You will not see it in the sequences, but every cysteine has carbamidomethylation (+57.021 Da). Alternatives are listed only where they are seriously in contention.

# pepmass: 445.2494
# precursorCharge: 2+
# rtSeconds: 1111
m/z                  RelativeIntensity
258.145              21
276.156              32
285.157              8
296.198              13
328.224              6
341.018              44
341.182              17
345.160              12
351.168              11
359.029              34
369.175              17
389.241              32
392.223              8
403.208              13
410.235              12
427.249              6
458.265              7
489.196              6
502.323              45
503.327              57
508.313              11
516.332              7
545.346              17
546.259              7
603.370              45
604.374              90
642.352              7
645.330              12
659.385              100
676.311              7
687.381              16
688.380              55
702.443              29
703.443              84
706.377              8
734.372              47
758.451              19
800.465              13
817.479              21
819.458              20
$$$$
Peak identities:
545.346,y5
659.385,y6
758.451,y7
345.160,b3
642.352,y6-NH3
Rank 1: MVNVSIAR
P(correct): 0.90
Modifications: none
Molecular formula: C37H68N12O11S
Theoretical neutral mass: 888.4851 Da
Error: -1.0 ppm
Matched intensity: 15%
Cleavages seen: 3 of 7
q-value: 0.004
Source protein: ATP synthase subunit delta (atpH, Q1CWT4)
Location: 1-8
Precursor neutral mass: 888.484 Da
Residues the ladder does not order: V4-R8
Likely interfering peptide: ANVTLLEK, 2+, precursor 444.26. Ions: y2 276.156, b3 285.157, y3 389.241, y4 502.323, y5 603.370, y6 702.443

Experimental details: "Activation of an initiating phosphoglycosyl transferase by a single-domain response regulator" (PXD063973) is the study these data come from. The biological material was derived from Myxococcus xanthus DK 1622. Experimental condition: strain: DK1622 background; material: cells. Protein digestion was performed with trypsin. Fragmentation: HCD; instrument: Orbitrap Exploris 480.